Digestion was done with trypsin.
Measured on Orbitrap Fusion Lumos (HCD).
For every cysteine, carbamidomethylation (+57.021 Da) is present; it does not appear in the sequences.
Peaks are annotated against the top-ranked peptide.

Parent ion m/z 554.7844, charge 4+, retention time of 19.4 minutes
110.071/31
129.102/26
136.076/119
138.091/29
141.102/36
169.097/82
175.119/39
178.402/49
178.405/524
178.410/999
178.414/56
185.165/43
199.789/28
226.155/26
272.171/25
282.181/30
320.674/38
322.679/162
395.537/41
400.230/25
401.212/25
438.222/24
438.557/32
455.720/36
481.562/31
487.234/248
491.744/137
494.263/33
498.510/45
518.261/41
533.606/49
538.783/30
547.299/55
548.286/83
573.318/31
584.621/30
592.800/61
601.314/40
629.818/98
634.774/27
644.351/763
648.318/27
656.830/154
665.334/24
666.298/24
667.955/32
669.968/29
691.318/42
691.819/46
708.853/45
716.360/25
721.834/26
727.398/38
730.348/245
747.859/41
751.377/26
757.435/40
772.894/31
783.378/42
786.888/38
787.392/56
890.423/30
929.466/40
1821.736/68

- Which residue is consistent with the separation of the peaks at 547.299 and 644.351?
  Here the gap is 97.052, a match for proline (P) with its residue mass of 97.053.

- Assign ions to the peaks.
  - 175.119: y1 +R
- 272.171: y2 +P
- 400.230: y3 +Q
- 547.299: y4 +F
- 644.351: y5 +P
- 322.679: y5++
- 757.435: y6 +I
- 226.155: b2 +KP
- 518.261: b4 +EY
- 592.800: b10++
- 395.537: b10+++
- 656.830: b11++ +Q
- 438.222: b11+++
- 730.348: b12++ +M(ox)
- 487.234: b12+++
- 786.888: b13++ +I
- 169.097: b3-H2O++
- 648.318: b11-NH3++
- 721.834: b12-NH3++
- 538.783: precursor-CH4SO++++
- 136.076: immonium Y
- 438.557: b11+++ isotope
- 787.392: b13++ isotope

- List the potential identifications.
  KPEYPKPDTQQM(ox)IPFQPR
Assignment confidence: 99%
Not ruled out: nothing close

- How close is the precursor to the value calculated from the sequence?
  From the calculated m/z, 554.7847, an error of -0.5 ppm follows.

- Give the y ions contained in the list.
  y1, y2, y3, y4, y5 and y6.

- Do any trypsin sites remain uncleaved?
  None present.